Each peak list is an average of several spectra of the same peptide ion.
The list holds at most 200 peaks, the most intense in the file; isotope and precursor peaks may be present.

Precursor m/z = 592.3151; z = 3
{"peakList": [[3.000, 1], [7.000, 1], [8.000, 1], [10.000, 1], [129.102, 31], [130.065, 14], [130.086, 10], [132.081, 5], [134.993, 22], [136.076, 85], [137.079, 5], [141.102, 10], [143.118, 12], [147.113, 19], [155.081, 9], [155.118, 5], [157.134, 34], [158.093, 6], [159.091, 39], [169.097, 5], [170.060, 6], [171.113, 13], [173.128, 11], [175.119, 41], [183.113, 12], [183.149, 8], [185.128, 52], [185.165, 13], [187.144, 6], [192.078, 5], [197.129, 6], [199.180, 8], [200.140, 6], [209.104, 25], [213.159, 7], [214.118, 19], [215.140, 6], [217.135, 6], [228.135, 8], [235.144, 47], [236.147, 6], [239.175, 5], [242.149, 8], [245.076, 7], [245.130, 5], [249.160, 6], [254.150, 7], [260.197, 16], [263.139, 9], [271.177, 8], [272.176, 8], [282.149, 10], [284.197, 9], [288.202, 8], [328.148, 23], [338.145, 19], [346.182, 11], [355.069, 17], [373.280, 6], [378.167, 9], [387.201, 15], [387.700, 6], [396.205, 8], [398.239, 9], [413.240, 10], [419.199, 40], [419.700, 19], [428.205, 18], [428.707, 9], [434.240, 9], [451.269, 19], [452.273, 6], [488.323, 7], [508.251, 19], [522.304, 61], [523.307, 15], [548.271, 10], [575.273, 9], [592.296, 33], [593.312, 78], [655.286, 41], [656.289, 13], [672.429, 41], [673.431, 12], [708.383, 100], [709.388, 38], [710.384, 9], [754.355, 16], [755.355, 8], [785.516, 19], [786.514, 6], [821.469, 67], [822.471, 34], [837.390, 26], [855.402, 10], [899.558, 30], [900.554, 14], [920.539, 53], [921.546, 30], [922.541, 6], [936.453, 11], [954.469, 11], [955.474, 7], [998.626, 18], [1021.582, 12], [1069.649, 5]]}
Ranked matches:
1. AHELGM[Oxidation]VTVLWAYLR - very strong, 99%
Elemental formula: C82H127N21O21S
Monoisotopic mass: 1773.9236 Da
Explained intensity: 55%
Species: Escherichia coli
Peak assignments: [(175.119, "y1"), (288.202, "y2"), (451.269, "y3"), (522.304, "y4"), (708.383, "y5"), (821.469, "y6"), (920.539, "y7"), (1021.582, "y8"), (209.104, "b2"), (338.145, "b3"), (508.251, "b5"), (655.286, "b6"), (328.148, "b6^2+"), (754.355, "b7"), (855.402, "b8"), (428.205, "b8^2+"), (954.469, "b9"), (158.093, "y1-NH3"), (271.177, "y2-NH3"), (434.240, "y3-NH3"), (346.182, "y5-NH3^2+"), (837.390, "b8-H2O"), (419.199, "b8-H2O^2+"), (936.453, "b9-H2O"), (143.118, "LG-CO internal"), (171.113, "LG internal"), (185.165, "VL-CO internal"), (213.159, "VL internal"), (136.076, "imm. Y"), (159.091, "imm. W"), (137.079, "imm. Y isotope"), (419.700, "b8-H2O^2+ isotope"), (428.707, "b8^2+ isotope"), (452.273, "y3 isotope"), (523.307, "y4 isotope"), (656.289, "b6 isotope"), (709.388, "y5 isotope"), (710.384, "y5 2nd isotope"), (755.355, "b7 isotope"), (822.471, "y6 isotope"), (921.546, "y7 isotope"), (922.541, "y7 2nd isotope"), (955.474, "b9 isotope")]

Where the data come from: Sample from Escherichia coli. Fragmentation type: HCD.